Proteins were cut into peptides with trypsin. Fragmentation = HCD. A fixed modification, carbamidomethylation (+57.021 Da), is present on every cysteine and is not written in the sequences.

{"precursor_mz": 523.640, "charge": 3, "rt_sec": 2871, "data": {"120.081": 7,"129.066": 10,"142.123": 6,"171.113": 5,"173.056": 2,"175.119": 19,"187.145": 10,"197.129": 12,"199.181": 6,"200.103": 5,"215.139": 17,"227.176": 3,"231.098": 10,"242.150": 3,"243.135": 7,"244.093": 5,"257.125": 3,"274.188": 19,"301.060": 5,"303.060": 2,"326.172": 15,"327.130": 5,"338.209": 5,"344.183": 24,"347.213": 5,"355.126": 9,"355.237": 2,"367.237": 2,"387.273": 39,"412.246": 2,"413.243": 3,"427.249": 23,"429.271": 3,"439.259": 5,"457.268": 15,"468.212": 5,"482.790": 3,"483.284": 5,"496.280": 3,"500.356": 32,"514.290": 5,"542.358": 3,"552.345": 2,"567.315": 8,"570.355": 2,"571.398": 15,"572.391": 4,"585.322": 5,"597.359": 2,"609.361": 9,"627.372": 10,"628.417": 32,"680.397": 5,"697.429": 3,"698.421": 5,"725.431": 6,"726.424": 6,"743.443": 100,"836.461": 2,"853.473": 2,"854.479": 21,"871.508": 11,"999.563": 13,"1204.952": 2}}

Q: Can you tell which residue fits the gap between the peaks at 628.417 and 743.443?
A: Gap 115.026: aspartate (D), residue mass 115.027.

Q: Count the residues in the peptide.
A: Residues: 15.

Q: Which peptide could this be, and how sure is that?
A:
#1 LTELLGAQDGALLVR (0.99)

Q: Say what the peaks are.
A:
| m/z | ion |
|---|---|
| 175.119 | y1 |
| 274.188 | y2 |
| 387.273 | y3 |
| 500.356 | y4 |
| 571.398 | y5 |
| 628.417 | y6 |
| 743.443 | y7 |
| 871.508 | y8 |
| 999.563 | y10 |
| 215.139 | b2 |
| 344.183 | b3 |
| 457.268 | b4 |
| 570.355 | b5 |
| 627.372 | b6 |
| 725.431 | y7-H2O |
| 726.424 | y7-NH3 |
| 854.479 | y8-NH3 |
| 427.249 | y8-H2O(2+) |
| 197.129 | b2-H2O |
| 326.172 | b3-H2O |
| 439.259 | b4-H2O |
| 552.345 | b5-H2O |
| 609.361 | b6-H2O |
| 680.397 | b7-H2O |
| 187.145 | a2 |
| 429.271 | a4 |
| 542.358 | a5 |
| 129.066 | internal GA |
| 171.113 | internal LG |
| 173.056 | internal DG |
| 199.181 | internal LL-CO |
| 200.103 | internal AQ |
| 227.176 | internal LL |
| 231.098 | internal TE |
| 242.150 | internal LGA |
| 243.135 | internal EL |
| 244.093 | internal QD |
| 257.125 | internal GAQ |
| 355.237 | internal LLGA |
| 413.243 | internal ELLG |

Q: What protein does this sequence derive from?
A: Tumor necrosis factor receptor superfamily member 6B (TNFRSF6B, O95407), residues 261 to 275.

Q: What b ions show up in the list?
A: b2, b3, b4, b5 and b6.

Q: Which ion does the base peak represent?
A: m/z 743.443, ion y7, the last 7 residues (DGALLVR), charge 1+.